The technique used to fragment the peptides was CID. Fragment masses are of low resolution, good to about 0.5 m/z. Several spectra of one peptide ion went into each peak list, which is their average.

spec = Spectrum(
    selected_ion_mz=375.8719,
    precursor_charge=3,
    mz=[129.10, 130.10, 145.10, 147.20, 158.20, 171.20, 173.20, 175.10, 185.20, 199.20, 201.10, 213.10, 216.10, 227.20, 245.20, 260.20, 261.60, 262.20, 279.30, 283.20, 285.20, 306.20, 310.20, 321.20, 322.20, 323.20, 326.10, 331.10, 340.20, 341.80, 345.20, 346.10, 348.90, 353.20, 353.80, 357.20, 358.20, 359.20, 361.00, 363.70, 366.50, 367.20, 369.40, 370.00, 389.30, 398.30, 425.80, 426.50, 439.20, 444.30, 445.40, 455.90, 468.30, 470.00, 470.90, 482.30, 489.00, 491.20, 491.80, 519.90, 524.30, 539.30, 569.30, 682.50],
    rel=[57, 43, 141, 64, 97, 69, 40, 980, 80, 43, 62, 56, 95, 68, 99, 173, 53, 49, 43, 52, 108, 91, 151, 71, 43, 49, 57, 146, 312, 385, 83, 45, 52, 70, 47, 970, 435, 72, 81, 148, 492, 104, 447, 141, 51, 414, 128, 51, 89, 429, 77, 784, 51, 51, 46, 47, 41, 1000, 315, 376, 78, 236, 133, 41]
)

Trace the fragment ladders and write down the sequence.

Precursor m/z 375.8719 at 3+ works out to 1124.594 Da neutral mass.

For the y series, read from the C-terminus and start from water plus a proton (19.018):
y1 175.10: +156.08 = R
y3 369.40: +194.30 = a gap consistent with G + H, or P + P
y4 468.30: +98.90 = V
y5 569.30: +101.00 = T
y6 682.50: +113.20 = L/I
From the final y ion to the whole peptide (MH+): 443.10 = an unassigned stretch

Start at 1.007 (a proton) and follow the b series from the N-terminus:
b2 145.10: +144.09 = a gap consistent with G + S
b3 216.10: +71.00 = A
b4 331.10: +115.00 = D
b5 444.30: +113.20 = L/I

These steps get as far as [144.09 Da]ADLLTV[194.30 Da]R, leaving the gaps open. L = Leu or Ile.

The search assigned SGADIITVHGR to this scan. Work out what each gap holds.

144.09 Da is SG, whose residues add up to 144.053.
194.30 Da is HG, whose residues add up to 194.080.
Whole peptide: calculated 1124.594 Da, measured 1124.594.

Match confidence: 99%
Labelled peaks:
145.10,b2
158.20,y1-NH3
175.10,y1
216.10,b3
285.20,y5^2+
331.10,b4
341.80,y6^2+
369.40,y3
370.00,precursor-H2O^3+
398.30,y7^2+
444.30,b5
445.40,b5 iso1
455.90,y8^2+
468.30,y4
491.20,y9^2+
519.90,y10^2+
539.30,b6-H2O
569.30,y5
682.50,y6